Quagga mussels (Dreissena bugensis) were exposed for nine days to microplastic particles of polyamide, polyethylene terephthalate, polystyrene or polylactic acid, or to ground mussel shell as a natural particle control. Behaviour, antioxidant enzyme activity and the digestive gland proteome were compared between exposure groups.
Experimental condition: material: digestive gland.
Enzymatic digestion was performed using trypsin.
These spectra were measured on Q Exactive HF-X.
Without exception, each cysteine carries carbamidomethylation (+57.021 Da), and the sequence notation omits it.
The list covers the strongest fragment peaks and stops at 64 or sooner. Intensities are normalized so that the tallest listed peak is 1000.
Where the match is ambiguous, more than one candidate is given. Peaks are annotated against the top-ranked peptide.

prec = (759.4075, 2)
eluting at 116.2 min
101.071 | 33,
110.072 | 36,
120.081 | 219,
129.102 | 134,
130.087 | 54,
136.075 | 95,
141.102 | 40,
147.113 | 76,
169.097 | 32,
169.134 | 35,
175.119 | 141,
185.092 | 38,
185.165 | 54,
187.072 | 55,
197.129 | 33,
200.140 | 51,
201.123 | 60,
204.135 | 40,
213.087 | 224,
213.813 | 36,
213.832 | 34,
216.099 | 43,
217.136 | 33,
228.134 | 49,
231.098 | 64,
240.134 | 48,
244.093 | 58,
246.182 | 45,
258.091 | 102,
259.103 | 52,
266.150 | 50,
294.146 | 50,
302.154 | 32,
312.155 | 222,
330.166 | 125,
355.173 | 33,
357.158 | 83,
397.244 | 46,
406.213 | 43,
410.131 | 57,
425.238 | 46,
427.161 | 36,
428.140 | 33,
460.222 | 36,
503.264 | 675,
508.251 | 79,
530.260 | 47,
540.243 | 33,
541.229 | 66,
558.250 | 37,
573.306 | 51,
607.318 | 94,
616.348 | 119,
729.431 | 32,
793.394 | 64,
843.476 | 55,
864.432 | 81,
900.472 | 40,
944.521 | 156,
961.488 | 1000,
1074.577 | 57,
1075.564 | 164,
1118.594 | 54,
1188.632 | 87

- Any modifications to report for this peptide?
  No reportable modification.

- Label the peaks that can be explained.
  y1 +K = 147.11, y2 +V = 246.18, y3 +C = 406.21, y4 +P = 503.26, y5 +L = 616.35, y6 +I = 729.43, y7 +N = 843.48, y8 +T = 944.52, y9 +M = 1075.56, b2 +ET = 231.10, b3 +V = 330.17, y1-H2O = 129.10, y1-NH3 = 130.09, b2-H2O = 213.09, b3-H2O = 312.16, b4-H2O = 425.24, PCV internal = 357.16, IMTN internal = 460.22

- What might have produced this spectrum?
  ETVIMTNILPCVK
Conf.: 99%
Probably co-isolated: GEGSNLPAWVAFDR [z=2] - y1 = 175.12, b2 = 187.07, b3 = 244.09, y4 = 508.25, b6 = 558.25, y5 = 607.32, y6 = 793.39, y7 = 864.43, y8 = 961.49, y9 = 1074.58